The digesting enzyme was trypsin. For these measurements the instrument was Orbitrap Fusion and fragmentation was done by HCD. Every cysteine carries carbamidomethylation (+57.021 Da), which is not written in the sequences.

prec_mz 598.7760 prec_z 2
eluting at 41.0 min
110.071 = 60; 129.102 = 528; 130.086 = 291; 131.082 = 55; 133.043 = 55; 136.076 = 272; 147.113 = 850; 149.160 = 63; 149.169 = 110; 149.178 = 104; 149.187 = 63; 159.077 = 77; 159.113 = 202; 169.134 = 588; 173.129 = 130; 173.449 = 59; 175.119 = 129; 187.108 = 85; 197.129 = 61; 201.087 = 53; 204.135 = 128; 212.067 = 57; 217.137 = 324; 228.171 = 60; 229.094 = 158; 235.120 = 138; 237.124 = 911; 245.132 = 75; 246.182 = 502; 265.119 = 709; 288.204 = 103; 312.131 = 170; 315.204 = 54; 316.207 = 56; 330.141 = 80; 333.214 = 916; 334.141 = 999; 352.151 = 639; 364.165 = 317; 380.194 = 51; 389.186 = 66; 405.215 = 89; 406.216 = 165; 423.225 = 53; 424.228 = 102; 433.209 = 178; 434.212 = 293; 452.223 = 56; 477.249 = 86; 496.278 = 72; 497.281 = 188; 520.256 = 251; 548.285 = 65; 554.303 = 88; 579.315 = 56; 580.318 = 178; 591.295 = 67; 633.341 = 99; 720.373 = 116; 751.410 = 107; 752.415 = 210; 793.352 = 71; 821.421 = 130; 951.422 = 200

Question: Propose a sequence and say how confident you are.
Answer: GTGCTSIGVCGK
Confidence in the match: 99%

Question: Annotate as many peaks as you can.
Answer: [(147.11, "y1+"), (204.14, "y2+"), (364.17, "y3+"), (520.26, "y5+"), (633.34, "y6+"), (720.37, "y7+"), (821.42, "y8+"), (159.08, "b2+"), (129.10, "y1-H2O+"), (130.09, "y1-NH3+"), (187.11, "y2-NH3+"), (131.08, "a2+"), (133.04, "imm(C(cam))")]
Likely interfering peptide: LMGTSDNAQMK, 2+, precursor 598.28. Ions: b2+ 245.13, y4+ 477.25, y5+ 591.30, y7+ 793.35, y9+ 951.42